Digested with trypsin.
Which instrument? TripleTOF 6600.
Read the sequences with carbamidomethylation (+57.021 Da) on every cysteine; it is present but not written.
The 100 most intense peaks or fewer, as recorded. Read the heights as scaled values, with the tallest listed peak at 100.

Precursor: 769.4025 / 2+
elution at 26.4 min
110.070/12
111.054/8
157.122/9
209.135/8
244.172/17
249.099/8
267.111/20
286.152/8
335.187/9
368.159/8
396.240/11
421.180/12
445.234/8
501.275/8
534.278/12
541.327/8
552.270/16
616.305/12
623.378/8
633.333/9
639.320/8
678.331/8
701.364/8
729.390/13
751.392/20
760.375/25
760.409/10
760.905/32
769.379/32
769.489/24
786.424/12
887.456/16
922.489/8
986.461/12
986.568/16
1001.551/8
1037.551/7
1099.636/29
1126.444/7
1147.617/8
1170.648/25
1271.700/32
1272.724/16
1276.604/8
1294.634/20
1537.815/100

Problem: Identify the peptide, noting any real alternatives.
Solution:
1. EHTALVTGIDWAPK (almost certain, 99%)

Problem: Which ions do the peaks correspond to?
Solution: immonium H at 110.070, b2-H2O at 249.099, b2 at 267.111, b3 at 368.159, b4-H2O at 421.180, y4 at 501.275, b5-H2O at 534.278, b5 at 552.270, y5 at 616.305, b6-H2O at 633.333, y6 at 729.390, precursor-H2O++ at 760.409, precursor-NH3++ at 760.905, y7 at 786.424, y8 at 887.456, b9 at 922.489, y10 at 1099.636, y11 at 1170.648, y12 at 1271.700, b12-H2O at 1276.604, b12 at 1294.634